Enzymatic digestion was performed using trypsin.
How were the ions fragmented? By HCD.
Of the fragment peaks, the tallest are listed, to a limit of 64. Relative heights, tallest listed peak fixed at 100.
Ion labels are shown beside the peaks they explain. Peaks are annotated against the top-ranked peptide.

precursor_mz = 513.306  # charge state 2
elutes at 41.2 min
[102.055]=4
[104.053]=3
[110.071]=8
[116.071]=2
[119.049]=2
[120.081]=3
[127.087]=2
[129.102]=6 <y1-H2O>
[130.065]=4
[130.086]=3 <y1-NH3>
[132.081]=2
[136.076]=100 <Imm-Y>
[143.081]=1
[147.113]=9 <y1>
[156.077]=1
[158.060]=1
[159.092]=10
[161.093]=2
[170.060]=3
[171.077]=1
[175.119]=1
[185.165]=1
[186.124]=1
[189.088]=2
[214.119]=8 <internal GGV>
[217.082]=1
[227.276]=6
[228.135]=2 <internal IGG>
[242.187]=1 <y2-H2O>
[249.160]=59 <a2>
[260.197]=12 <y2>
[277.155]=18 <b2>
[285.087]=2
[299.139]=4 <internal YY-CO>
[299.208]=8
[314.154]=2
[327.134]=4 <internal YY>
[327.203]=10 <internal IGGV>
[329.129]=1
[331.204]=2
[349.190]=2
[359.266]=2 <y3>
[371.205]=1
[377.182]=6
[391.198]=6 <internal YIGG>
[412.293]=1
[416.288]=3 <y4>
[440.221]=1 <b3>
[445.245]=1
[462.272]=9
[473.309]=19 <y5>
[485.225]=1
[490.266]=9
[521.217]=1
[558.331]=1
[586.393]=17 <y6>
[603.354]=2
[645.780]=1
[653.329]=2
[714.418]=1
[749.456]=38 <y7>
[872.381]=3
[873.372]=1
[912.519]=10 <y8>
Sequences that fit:
1) LYYIGGVIK [0.99]
PTMs: none
Elemental formula: C51H80N10O12
Backbone bonds with an ion: 8 of 8
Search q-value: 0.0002
Specificity: one end was not made by the enzyme
Order taken from the database: none